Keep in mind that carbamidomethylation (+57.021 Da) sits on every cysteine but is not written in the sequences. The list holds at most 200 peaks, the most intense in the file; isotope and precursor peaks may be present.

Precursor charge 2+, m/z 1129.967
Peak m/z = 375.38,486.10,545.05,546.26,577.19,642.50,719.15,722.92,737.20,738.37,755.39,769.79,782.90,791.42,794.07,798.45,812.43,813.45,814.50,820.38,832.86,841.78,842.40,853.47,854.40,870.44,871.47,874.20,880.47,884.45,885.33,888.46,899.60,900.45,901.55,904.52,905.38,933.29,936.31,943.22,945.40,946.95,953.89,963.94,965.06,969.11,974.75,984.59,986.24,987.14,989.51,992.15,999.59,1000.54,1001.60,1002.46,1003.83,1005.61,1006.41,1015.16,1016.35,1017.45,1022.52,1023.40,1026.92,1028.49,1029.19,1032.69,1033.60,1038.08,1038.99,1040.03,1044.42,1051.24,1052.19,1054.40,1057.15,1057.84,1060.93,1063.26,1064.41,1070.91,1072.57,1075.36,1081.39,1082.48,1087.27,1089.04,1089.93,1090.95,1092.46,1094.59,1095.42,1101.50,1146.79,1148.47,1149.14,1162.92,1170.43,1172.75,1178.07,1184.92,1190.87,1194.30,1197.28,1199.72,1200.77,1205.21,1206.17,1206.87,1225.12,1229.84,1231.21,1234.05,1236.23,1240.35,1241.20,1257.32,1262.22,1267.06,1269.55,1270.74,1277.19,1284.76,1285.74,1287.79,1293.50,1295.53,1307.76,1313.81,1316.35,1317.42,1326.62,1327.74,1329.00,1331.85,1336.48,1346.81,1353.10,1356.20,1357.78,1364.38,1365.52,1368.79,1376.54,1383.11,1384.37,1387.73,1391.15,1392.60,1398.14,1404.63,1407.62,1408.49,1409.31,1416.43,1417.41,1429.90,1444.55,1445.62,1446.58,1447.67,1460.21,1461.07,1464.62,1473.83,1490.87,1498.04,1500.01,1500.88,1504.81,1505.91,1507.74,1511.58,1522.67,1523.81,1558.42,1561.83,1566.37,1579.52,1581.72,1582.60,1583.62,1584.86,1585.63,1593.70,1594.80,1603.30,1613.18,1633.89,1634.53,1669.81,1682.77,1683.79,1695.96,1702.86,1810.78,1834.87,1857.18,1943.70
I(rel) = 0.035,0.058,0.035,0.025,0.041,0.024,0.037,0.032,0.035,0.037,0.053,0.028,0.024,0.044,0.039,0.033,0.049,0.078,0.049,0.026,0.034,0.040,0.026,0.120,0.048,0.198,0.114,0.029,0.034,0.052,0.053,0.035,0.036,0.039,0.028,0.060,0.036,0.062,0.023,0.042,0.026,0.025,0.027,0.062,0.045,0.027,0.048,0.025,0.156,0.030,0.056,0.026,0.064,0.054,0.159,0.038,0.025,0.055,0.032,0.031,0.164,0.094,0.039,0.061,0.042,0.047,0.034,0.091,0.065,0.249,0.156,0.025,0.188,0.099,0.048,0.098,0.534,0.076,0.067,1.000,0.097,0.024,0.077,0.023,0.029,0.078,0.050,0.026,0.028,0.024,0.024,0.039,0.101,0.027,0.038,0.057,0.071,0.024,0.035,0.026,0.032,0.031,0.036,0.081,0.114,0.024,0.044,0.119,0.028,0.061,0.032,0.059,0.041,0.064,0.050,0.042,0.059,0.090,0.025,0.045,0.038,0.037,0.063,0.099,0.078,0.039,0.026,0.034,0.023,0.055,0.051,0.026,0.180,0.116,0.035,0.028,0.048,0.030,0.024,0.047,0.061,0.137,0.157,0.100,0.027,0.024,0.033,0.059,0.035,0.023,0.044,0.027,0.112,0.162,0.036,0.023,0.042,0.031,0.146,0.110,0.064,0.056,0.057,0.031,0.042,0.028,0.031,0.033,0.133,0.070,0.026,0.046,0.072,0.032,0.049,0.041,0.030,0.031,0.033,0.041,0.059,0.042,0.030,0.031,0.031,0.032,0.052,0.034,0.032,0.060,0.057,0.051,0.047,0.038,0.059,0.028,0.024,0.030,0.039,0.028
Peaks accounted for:
577.19: b4
719.15: b5-H2O
737.20: b5
813.45: y6
814.50: y6 13C
884.45: y7
933.29: b7
1054.40: y9
1205.21: b10
1206.17: b10 13C
1269.55: y11
1270.74: y11 13C
1326.62: y12
1327.74: y12 13C
1407.62: y13-H2O
1522.67: y14
1523.81: y14 13C
1682.77: y15
1683.79: y15 13C
1834.87: b16
Sequence: [+27.9949]-CDCICPVGSQGLACEVSYR (confidence 0.35)
Neutral mass: 2257.919 Da

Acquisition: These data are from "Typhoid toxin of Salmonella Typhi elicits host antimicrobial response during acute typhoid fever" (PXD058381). The sample was obtained from Homo sapiens. Recorded for this sample: material: blood plasma, immunodepleted of 14 abundant proteins. Protein digestion was performed with trypsin. Precursors were fragmented using CID; instrument: LTQ Orbitrap Elite. Fragments were measured at unit resolution, so match them within 0.5 m/z.